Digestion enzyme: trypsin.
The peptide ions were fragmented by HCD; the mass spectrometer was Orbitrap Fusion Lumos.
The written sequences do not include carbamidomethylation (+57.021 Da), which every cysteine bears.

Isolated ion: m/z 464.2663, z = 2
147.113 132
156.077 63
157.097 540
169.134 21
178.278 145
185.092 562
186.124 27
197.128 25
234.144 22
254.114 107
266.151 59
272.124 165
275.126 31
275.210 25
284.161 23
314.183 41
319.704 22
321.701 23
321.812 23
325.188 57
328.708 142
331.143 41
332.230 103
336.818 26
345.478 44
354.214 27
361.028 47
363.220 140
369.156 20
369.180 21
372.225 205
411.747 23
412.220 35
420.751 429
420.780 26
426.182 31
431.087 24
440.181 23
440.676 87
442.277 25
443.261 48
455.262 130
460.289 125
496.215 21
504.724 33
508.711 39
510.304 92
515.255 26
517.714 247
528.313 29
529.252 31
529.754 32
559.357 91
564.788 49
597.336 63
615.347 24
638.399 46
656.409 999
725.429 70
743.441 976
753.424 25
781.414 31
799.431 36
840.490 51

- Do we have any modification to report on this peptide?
  Nope.

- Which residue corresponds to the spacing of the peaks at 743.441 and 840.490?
  Gap: 97.049 | Match: proline (P) | Residue mass: 97.053

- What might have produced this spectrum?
  SPSPVQGKK
Certainty: 99%

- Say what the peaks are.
  y(1) 147.113
a(2) 157.097
int PV-28 169.134
b(2) 185.092
int GK 186.124
int PV 197.128
b(3)-18 254.114
int SPV-18 266.151
b(3) 272.124
y(2) 275.210
int SPV 284.161
int QGK 314.183
int PVQ 325.188
y(6)^2+ 328.708
y(3) 332.230
y(7)-18^2+ 363.220
b(4) 369.180
y(7)^2+ 372.225
y(8)-18^2+ 411.747
int SPVQ 412.220
y(8)^2+ 420.751
y(4)-18 442.277
y(4)-17 443.261
precursor-18^2+ 455.262
y(4) 460.289
int PVQGK 510.304
y(5) 559.357
y(6) 656.409
y(7)-18 725.429
y(7) 743.441
a(8) 753.424
b(8) 781.414
y(8) 840.490

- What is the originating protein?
  E3 ubiquitin-protein ligase ZFP91 (ZFP91, Q96JP5, Homo sapiens), residues 101 to 109.